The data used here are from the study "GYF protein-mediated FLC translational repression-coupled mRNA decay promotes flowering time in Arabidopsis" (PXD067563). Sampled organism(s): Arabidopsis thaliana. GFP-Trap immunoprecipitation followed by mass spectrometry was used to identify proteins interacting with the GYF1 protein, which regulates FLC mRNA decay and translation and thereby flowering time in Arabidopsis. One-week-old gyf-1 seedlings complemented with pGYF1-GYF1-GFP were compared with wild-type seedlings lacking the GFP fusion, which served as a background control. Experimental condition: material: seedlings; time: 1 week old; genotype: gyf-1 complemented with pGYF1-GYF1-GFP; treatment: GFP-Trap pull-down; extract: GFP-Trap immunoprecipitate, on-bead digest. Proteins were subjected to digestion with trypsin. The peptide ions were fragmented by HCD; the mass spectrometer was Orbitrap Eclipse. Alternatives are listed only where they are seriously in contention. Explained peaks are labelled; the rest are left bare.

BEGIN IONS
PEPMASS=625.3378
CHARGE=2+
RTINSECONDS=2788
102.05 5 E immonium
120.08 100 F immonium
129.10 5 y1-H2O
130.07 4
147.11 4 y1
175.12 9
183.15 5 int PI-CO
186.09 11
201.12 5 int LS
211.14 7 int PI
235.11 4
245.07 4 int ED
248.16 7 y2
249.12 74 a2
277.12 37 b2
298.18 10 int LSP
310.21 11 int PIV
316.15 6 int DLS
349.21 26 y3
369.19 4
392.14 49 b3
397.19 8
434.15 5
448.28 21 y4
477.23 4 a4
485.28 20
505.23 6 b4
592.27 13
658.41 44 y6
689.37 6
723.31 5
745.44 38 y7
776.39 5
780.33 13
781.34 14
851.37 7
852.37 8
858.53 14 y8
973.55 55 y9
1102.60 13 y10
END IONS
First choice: FEDLSPIVTTK
Chance of being right: 99%
PTMs: none
Elemental formula: C57H92N12O19
Precursor error: +0.7 ppm
Backbone bonds with an ion: 9 of 10
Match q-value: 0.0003
Neutral mass: 1248.661 Da
Order not shown by the fragments: P6-I7